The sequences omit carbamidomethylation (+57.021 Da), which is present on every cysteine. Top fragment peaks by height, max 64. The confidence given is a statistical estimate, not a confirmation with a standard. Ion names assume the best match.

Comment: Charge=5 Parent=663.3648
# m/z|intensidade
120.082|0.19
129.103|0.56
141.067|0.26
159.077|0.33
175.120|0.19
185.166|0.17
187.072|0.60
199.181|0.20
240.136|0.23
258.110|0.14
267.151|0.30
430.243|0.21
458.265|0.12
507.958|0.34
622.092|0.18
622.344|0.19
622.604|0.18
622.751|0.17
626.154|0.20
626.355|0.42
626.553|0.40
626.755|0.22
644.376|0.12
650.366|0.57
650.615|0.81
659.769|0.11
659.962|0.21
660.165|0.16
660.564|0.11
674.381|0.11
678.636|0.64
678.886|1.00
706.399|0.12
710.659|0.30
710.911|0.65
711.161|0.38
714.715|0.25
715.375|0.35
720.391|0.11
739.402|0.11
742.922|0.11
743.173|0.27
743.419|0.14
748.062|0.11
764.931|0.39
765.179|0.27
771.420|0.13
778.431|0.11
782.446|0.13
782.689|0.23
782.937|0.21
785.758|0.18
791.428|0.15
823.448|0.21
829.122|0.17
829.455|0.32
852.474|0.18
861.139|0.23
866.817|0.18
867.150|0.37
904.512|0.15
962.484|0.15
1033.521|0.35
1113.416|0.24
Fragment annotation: y1 = 175.12, y4 = 430.24, y6 = 644.38, y12^2+ = 710.91, y13^3+ = 507.96, y19^3+ = 720.39, y21^3+ = 791.43, y22^3+ = 829.12, y23^3+ = 866.82, y24^3+ = 904.51, y28^5+ = 626.15, b2 = 187.07, b3 = 258.11, b16-17^2+ = 823.45, a2 = 159.08, precursor-18^5+ = 659.77, precursor-17^5+ = 659.96, SEKI internal = 458.27, y28^5+ 13C = 626.36, y28^5+ 13C2 = 626.55, y28^5+ 13C3 = 626.76, precursor-17^5+ 13C = 660.17, y22^3+ 13C = 829.46, y23^3+ 13C = 867.15
Possible identities:
  GEASEKIIINVGGTRHETYRSTLRTLPGTR | fairly confident
PTMs: none | Molecular formula: C141H238N46O46 | Theoretical neutral mass: 3311.7698 Da | Error: +5.4 ppm | Matched intensity: 36% | Protein: Voltage-gated potassium channel KCNC4 (KCNC4, Q03721) | Protein positions: 32-61 | Protein's organism: Homo sapiens | Residues whose order the peaks leave open: G1-E2, S4-K6, N10-V11, G12-E17, Y19-R24, T25-L26, P27-T29

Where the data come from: Organism(s): Homo sapiens. Protein digestion was performed with trypsin. The fragmentation method was HCD.